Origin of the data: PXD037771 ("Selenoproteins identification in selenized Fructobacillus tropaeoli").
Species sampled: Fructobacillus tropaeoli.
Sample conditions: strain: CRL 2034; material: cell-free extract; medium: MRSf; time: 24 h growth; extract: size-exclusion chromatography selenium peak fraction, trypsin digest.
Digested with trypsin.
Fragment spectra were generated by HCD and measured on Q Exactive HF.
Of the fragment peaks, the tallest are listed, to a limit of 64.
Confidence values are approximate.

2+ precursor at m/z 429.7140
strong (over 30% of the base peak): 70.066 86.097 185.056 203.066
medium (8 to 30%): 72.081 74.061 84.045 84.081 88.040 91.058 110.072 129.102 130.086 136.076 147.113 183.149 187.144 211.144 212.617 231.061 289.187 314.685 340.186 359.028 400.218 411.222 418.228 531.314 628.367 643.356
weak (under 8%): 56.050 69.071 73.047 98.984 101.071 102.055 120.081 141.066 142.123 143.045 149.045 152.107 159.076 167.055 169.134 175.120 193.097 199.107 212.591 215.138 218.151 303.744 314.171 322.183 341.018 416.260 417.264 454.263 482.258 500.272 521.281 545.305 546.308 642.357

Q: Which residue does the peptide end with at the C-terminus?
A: K, lysine.

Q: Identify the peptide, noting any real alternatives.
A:
1. DDPLEAAK: 0.99

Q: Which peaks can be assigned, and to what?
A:
| m/z | ion |
|---|---|
| 70.066 | immonium P |
| 86.097 | immonium L/I |
| 203.066 | a2 |
| 628.367 | y6 |
| 183.149 | internal-PL-CO |
| 418.228 | y4 |
| 129.102 | y1-H2O |
| 147.113 | y1 |
| 84.081 | immonium K-NH3 |
| 531.314 | y5 |
| 314.685 | y6 2+ |
| 231.061 | b2 |
| 289.187 | y3 |
| 411.222 | internal-PLEA |
| 88.040 | a1 |
| 211.144 | internal-PL |
| 340.186 | internal-PLE |
| 130.086 | y1-NH3 |
| 84.045 | immonium E-H2O |
| 400.218 | y4-H2O |
| 218.151 | y2 |
| 482.258 | internal-PLEAA |
| 314.171 | internal-LEA |
| 102.055 | immonium E |

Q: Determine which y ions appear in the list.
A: y1, y2, y3, y4, y5 and y6.

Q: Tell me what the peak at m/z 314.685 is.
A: mz=314.685; ion=y6 2+; description=the last 6 residues (PLEAAK), charge 2+

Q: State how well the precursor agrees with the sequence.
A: m/z (calc) = 429.7138; error = +0.4 ppm.

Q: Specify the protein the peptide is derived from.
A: Diacylglycerol kinase family (LCB5) (R53137_KAKDMLNK_00496, A0ABM9MR58), residues 107 to 114 (shared; other genes: 1).